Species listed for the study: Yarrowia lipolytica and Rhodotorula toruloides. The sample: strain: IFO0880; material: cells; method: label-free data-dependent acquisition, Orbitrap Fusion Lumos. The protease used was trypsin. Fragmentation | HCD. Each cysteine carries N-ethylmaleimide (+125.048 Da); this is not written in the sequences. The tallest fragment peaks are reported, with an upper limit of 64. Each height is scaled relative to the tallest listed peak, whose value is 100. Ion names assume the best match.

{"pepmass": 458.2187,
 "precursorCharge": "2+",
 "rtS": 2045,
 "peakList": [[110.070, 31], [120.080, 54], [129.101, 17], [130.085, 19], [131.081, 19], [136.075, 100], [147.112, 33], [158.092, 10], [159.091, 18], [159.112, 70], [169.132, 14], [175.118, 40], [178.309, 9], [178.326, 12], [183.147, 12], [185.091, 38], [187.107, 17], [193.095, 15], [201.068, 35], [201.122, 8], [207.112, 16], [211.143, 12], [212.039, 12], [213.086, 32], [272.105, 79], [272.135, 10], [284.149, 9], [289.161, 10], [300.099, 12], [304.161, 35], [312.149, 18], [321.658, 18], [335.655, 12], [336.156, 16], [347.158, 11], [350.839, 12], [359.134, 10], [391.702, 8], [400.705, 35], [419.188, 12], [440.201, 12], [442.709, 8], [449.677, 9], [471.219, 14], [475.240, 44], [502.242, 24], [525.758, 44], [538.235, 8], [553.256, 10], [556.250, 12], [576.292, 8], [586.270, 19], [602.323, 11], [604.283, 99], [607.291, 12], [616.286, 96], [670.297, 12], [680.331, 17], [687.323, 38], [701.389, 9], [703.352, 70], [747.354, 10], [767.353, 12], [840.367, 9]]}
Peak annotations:
| m/z | ion |
|---|---|
| 175.118 | y1 +R |
| 289.161 | y2 +N |
| 475.240 | y3 +W |
| 604.283 | y4 +E |
| 703.352 | y5 +V |
| 400.705 | y6^2 +P |
| 213.086 | b2 +DP |
| 158.092 | y1-NH3 |
| 272.135 | y2-NH3 |
| 586.270 | y4-H2O |
| 391.702 | y6-H2O^2 |
| 185.091 | a2 |
| 159.091 | W immonium |
Ranked matches:
1. DPVEWNR (99%)
Calculated mass: 914.4246 Da | Mass error: -1.9 ppm | Intensity explained: 28% | Bond coverage: 6 of 6 | Neutral mass: 914.423 Da | Stretches of unproven order: none